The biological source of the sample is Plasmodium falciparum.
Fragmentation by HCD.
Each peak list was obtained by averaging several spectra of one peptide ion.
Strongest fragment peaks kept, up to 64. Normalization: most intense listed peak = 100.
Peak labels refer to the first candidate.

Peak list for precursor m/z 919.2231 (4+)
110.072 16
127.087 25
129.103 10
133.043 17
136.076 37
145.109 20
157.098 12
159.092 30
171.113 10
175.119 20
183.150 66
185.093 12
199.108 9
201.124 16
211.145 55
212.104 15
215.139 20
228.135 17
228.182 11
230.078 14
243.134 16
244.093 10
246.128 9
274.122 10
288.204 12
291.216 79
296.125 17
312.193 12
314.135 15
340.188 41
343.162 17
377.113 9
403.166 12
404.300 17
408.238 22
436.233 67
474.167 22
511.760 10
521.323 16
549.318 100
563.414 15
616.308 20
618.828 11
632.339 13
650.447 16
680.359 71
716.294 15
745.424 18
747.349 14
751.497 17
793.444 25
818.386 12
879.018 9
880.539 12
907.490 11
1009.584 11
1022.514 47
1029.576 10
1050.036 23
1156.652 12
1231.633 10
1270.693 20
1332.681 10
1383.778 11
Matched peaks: 291.216 -> y1, 563.414 -> y2, 650.447 -> y3, 751.497 -> y4, 880.539 -> y5, 1009.584 -> y6, 1156.652 -> y7, 1270.693 -> y8, 1383.778 -> y9, 1050.036 -> y15^2, 436.233 -> b3, 549.318 -> b4, 680.359 -> b5, 793.444 -> b6, 907.490 -> b7, 1022.514 -> b8, 408.238 -> a3, 521.323 -> a4, 157.098 -> PS-28 internal, 171.113 -> TP-28 internal, 183.150 -> PL-28 internal, 185.093 -> PS internal, 199.108 -> TP internal, 211.145 -> PL internal, 215.139 -> IT internal, 228.135 -> LN internal, 230.078 -> ND internal, 243.134 -> LE internal, 246.128 -> C(cam)I-28 internal, 274.122 -> C(cam)I internal, 296.125 -> EPS-18 internal, 312.193 -> ITP internal, 314.135 -> EPS internal, 340.188 -> PLE internal, 343.162 -> LND internal, 377.113 -> SEC(cam) internal, 403.166 -> EC(cam)I internal, 474.167 -> PSEC(cam) internal, 716.294 -> PSEC(cam)IE internal, 133.043 -> imm(C(cam)), 145.109 -> whole tag
Interpretation: (itraq4)-SGFIMLNDITPLEPSEC(cam)IEINFEETSK(itraq4)K(itraq4)
ID confidence: confident
Bond coverage: 16 of 27